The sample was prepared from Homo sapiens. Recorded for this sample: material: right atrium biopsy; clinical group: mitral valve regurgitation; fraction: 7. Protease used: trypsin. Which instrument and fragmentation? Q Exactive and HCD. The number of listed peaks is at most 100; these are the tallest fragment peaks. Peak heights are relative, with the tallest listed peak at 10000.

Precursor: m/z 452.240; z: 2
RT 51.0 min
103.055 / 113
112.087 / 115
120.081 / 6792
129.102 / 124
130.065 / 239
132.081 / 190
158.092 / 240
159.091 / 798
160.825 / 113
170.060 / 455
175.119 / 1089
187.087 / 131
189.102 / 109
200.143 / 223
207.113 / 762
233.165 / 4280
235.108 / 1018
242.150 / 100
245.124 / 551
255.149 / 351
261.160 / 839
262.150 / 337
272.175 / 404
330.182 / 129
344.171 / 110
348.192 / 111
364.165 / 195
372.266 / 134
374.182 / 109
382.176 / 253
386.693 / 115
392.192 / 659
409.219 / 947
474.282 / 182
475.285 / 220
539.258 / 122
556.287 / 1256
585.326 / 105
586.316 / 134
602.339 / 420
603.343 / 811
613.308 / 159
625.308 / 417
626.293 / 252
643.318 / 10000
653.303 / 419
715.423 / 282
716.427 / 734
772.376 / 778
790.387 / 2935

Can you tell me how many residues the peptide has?
It has 7 residues.

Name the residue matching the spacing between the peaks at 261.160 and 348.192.
A difference of 87.032 is observed; it matches serine (S), residue mass 87.032.

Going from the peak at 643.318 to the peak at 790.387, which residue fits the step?
The separation is 147.069, consistent with phenylalanine (F) at residue mass 147.068.

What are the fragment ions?
mz,ion
175.119,y1+
262.150,y2+
409.219,y3+
556.287,y4+
643.318,y5+
790.387,y6+
261.160,b2+
348.192,b3+
158.092,y1-NH3+
245.124,y2-NH3+
392.192,y3-NH3+
539.258,y4-NH3+
625.308,y5-H2O+
626.293,y5-NH3+
772.376,y6-H2O+
386.693,y6-H2O++
330.182,b3-H2O+
233.165,a2+
207.113,internal FS-CO
235.108,internal FS
364.165,internal FSF-H2O
382.176,internal FSF
112.087,immonium R-NH3
120.081,immonium F

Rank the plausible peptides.
LFSFFSR
Confidence: 0.99

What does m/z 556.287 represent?
m/z 556.287 is y4+: the last 4 residues (FFSR), charge 1+.

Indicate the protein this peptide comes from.
RILP-like protein 1 (RILPL1, Q5EBL4), residues 356 to 362.